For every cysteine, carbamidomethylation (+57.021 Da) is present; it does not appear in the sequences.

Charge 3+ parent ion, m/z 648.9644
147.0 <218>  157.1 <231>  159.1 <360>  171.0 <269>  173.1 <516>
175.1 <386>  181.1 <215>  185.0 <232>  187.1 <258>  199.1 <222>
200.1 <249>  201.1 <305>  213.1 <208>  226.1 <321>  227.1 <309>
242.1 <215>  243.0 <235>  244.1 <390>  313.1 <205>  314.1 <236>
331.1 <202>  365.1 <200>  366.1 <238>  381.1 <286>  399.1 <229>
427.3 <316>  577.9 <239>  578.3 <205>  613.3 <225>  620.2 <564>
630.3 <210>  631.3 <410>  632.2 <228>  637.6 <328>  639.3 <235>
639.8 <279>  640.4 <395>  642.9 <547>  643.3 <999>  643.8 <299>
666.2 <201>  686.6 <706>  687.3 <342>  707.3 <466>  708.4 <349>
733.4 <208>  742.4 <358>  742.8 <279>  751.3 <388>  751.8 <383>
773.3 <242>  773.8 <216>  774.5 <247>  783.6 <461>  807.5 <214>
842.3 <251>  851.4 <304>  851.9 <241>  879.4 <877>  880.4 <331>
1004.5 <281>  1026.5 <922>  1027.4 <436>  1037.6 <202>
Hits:
1. QDSLESMKFGDSNTVMR, probability 0.99
Modified residues: none | Formula: C79H129N23O30S2 | Error: -0.2 ppm | Explained intensity: 38% | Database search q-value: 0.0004 | Source protein: Desmoplakin (DSP, P15924) | Position in protein: 909-925 | Protein's organism: Homo sapiens | Measured neutral mass: 1943.871 Da | Order not shown by the fragments: Q1-D2, S6-M7, G10-D11, N13-M16
Peak identities: 157.1 y1-H2O; 175.1 y1; 226.1 b2-H2O; 244.1 b2; 313.1 b3-H2O; 314.1 b3-NH3; 331.1 b3; 577.9 y10 2+; 620.2 y5; 642.9 precursor-H2O 3+; 686.6 y12 2+; 707.3 y6; 751.3 y13 2+; 773.3 b7-H2O; 851.4 y15 2+; 879.4 y8; 880.4 y8 isotope; 1026.5 y9; 1027.4 y9 isotope

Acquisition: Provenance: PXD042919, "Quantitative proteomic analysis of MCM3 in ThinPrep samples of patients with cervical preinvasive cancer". Source organism: Homo sapiens. Pilot clinical proteomics study testing whether proteins measured in residual ThinPrep cervical cytology samples (notably MCM3 and EVPL) can discriminate women with no lesion (NILM), ASC-US and low-grade lesion or worse (≥LSIL). These runs are the label-free DDA shotgun analyses of individual patient ThinPrep samples, measured in monthly batches on two Orbitrap instruments; targeted PRM was used for quantification. The sample: material: cervical cytology cells (ThinPrep liquid-based sample); method: Orbitrap Fusion Lumos, DDA. Enzyme used for proteolysis: trypsin. The fragment scans are low resolution (about ±0.5 m/z).